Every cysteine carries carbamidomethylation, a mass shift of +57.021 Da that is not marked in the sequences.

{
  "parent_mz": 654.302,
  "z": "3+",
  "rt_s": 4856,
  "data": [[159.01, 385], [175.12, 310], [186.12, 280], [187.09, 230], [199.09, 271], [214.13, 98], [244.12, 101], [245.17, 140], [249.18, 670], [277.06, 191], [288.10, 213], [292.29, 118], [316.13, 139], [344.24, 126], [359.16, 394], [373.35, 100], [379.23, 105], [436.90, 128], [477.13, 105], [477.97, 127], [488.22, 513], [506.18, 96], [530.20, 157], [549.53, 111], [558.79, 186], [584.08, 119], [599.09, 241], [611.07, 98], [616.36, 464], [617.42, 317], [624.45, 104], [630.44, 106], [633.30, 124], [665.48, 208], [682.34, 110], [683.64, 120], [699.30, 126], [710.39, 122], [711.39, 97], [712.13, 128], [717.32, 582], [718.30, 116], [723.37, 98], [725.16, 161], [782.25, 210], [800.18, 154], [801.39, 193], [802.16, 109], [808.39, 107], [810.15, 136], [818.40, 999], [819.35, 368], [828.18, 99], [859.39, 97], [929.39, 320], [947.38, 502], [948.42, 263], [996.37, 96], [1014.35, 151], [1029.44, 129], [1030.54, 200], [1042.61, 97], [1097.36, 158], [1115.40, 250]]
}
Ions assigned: Imm-W at 159.01, y1 at 175.12, a2 at 249.18, b2 at 277.06, y2 at 288.10, b3-H2O at 316.13, y3 at 359.16, y4 at 488.22, y5 at 616.36, y6-H2O at 699.30, y6 at 717.32, y6 M+1 at 718.30, y7-NH3 at 801.39, y7 at 818.40, y7 M+1 at 819.35, b7 at 828.18, y8 at 947.38, y8 M+1 at 948.42, b8-H2O at 996.37, b8 at 1014.35
Putative peptide: YLGDESYWETTQEALR
How sure: 0.99
Next best: -
Formula: C87H125N21O31
Calculated mass: 1959.8850 Da
Intensity explained: 51%
Bond coverage: 10 of 15
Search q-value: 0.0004
Taxon: Filifactor alocis

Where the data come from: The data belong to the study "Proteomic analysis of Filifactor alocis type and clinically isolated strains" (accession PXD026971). Sample origin: Filifactor alocis. Recorded for this sample: material: cells; medium: fastidious anaerobe agar; time: 3 days; extract: tryptic digest (PreOmics iST). The protease used was trypsin. Run on Orbitrap Fusion, fragmented with HCD. Expect fragment mass errors of up to 0.5 m/z.